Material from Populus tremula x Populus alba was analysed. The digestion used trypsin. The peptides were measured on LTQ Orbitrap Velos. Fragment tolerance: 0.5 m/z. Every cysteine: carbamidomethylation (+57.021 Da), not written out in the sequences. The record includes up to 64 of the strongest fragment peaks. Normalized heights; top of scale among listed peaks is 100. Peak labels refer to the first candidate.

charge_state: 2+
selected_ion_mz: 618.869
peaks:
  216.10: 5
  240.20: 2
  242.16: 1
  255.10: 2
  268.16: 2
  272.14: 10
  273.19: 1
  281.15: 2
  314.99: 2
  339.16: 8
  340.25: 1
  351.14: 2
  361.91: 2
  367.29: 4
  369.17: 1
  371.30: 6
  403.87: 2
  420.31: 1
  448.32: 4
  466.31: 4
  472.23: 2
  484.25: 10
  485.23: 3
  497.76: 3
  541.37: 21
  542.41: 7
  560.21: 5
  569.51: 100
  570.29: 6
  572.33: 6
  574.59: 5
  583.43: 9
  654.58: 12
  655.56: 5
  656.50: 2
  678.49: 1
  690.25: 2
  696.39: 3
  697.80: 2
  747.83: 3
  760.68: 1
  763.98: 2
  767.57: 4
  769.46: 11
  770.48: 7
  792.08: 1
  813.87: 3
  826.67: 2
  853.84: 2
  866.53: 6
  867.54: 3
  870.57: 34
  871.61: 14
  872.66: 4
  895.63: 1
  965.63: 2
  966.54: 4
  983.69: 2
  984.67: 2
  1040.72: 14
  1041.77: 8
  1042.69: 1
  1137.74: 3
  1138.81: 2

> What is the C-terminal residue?
R, arginine.

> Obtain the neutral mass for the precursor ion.
1235.723 Da, the result of (m/z minus 1.00728) times 2.

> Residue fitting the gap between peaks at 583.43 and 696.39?
Difference 112.96, in line with leucine or isoleucine (L/I) (residue mass 113.08).

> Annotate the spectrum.
y11 2+ (569.51), y8 (870.57), y5 (541.37), y8 13C (871.61), y10 (1040.72), y6 (654.58), y7 (769.46), y4 (484.25), y2 (272.14), b6 (583.43), a4 (339.16), y10 13C (1041.77), y5 13C (542.41), y3 (371.30), b9 (866.53), y6 13C (655.56), b4 (367.29), y9-NH3 (966.54), y4-H2O (466.31), b7 (696.39), y11 (1137.74), b9 13C (867.54), y4 13C (485.23), y11 13C (1138.81)

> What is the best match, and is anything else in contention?
VPGITDLGLVPR, high, 99%

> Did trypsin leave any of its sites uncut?
Zero missed sites.

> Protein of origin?
CHD2 (POPTR_010G011900, B9HXS9, Populus trichocarpa), residues 300 to 311; it is shared, with other genes numbering 4.